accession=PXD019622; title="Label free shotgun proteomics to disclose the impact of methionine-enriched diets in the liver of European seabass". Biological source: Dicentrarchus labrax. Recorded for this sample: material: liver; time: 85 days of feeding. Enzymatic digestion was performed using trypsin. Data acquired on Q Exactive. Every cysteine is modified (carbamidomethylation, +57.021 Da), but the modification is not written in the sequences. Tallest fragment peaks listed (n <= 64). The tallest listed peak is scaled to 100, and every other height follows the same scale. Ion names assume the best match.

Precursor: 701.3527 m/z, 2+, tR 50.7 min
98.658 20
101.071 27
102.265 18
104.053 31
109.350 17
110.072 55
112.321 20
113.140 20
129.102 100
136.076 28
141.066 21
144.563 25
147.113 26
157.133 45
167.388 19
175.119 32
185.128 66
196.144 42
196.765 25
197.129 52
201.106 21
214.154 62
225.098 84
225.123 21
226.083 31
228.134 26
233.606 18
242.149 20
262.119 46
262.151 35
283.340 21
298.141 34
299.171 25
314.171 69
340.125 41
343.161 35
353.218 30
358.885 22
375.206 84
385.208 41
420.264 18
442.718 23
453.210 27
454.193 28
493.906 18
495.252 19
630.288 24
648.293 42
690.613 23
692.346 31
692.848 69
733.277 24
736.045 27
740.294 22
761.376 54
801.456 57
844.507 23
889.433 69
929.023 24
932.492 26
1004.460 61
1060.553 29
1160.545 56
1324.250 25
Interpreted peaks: 889.433 [y8]; 214.154 [a2]; 1004.460 [y9]; 1160.545 [y11]; 761.376 [y6]; 648.293 [y5]; 385.208 [LGVD internal]; 262.151 [y2]; 343.161 [VDGA internal]; 175.119 [y1]; 692.346 [prec-H2O 2+]; 101.071 [a1]; 299.171 [b3]; 630.288 [y5-H2O]; 225.123 [b2-NH3]; 242.149 [b2]; 495.252 [b5-H2O]
Assignment: QLGVDGAIQEESR (very strong)
Modifications: none; Theoretical neutral mass: 1400.6896 Da; Precursor mass error: +0.9 ppm; Explained intensity: 29%; Backbone bonds with an ion: 8 of 12; Precursor neutral mass: 1400.691 Da